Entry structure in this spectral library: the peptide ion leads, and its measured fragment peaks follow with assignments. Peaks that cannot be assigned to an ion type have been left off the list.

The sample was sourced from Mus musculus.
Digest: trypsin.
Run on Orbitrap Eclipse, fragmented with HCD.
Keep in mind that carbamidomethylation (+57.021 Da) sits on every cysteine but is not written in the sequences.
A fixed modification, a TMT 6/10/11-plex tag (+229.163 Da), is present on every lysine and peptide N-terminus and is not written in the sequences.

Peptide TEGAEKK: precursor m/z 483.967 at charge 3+
	230.170 [1000] "intact tag"
	303.223 [80] "a1"
	331.217 [68] "b1"
	376.275 [255] "y1"
	460.259 [65] "b2"
	495.820 [63] "y5^2"
	517.281 [51] "b3"
	588.318 [42] "b4"
	717.360 [70] "b5"
Certainty: very high, 99%